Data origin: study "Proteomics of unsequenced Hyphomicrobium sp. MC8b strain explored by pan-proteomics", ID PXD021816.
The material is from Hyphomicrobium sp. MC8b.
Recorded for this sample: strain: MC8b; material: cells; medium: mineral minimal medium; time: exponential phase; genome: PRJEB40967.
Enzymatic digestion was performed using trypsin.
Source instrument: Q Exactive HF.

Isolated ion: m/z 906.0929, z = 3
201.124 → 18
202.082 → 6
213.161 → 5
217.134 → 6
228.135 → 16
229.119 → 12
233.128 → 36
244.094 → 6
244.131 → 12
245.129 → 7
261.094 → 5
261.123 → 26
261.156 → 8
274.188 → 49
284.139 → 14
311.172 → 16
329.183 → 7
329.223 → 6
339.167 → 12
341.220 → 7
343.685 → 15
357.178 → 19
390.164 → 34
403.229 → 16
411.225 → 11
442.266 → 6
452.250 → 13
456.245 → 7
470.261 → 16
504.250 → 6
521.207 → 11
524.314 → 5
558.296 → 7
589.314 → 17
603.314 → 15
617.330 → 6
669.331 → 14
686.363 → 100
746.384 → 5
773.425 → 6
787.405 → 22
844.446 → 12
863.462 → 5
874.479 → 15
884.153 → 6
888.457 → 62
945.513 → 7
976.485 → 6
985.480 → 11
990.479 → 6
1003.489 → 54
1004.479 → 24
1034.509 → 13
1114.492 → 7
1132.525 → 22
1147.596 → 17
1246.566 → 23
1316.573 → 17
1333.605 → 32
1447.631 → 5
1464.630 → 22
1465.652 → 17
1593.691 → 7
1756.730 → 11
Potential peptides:
1) VEGGLLFFPFDM[Oxidation]TNEDTTPWEVR: near certain
Formula: C124H178N28O39S; Monoisotopic mass: 2715.2527 Da; Precursor error: +1.5 ppm; Backbone bonds with an ion: 13 of 22; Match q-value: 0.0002
Annotated peaks: a2 201.124, FP-CO internal 217.134, GGL internal 228.135, b2 229.119, NE internal 244.094, FP internal 245.129, y2 274.188, PW internal 284.139, GGLL internal 341.220, y5++ 343.685, EGGL internal 357.178, y3 403.229, b5 456.245, y4 589.314, y5-NH3 669.331, y5 686.363, y6 787.405, b8 863.462, y7 888.457, y8-H2O 985.480, y8 1003.489, y9 1132.525, y10 1246.566, y14 1756.730